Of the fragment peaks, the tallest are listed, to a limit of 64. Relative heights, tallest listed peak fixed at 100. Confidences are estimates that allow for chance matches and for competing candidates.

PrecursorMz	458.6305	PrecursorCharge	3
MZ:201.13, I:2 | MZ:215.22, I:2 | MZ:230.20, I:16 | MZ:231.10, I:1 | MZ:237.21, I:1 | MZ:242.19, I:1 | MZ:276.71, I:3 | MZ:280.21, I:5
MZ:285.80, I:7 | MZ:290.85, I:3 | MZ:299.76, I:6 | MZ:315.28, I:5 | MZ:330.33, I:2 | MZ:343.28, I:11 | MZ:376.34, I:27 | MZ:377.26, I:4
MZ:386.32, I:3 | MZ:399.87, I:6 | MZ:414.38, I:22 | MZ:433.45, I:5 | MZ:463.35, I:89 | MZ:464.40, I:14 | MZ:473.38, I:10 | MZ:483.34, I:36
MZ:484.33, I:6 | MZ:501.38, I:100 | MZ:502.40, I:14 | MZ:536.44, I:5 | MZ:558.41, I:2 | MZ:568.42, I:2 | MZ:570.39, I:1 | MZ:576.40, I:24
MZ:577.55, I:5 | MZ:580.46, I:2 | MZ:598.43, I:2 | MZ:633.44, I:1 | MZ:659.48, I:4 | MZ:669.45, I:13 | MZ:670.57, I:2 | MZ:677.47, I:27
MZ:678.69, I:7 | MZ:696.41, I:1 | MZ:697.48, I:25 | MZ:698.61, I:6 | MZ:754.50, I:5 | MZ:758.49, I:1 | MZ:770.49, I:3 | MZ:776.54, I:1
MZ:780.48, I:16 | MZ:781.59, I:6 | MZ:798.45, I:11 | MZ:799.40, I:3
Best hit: (+229.16)-LASPVTLSK(+229.16)
Probability correct: 99%
Mods: a TMT 6/10/11-plex tag on the N-terminus and a TMT 6/10/11-plex tag on K9
Calculated mass: 1372.8695 Da
Share of listed intensity explained: 84%
Bond coverage: 8 of 8
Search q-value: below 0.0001
From protein: Chymotrypsin-like elastase family member 2A (Cela2a, P05208)
Stretches of unproven order: none
Explained peaks:
- b4^2, 299.76
- a1, 315.28
- b1, 343.28
- y1, 376.34
- y1 isotope, 377.26
- a2, 386.32
- b6^2, 399.87
- b2, 414.38
- y2, 463.35
- y2 isotope, 464.40
- a3, 473.38
- b3-18, 483.34
- b3-18 isotope, 484.33
- b3, 501.38
- b3 isotope, 502.40
- y3-18, 558.41
- y3, 576.40
- y3 isotope, 577.55
- b4, 598.43
- y4-18, 659.48
- y4, 677.47
- b5, 697.48
- b5 isotope, 698.61
- y5, 776.54
- b6-18, 780.48
- b6-18 isotope, 781.59
- b6, 798.45
- b6 isotope, 799.40

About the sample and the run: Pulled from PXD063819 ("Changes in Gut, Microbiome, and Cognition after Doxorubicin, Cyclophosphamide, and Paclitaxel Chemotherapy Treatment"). This sample is of Mus musculus origin. Peptides were generated by digestion with trypsin. Source instrument: Orbitrap Eclipse. Fragments were measured at unit resolution, so match them within 0.5 m/z.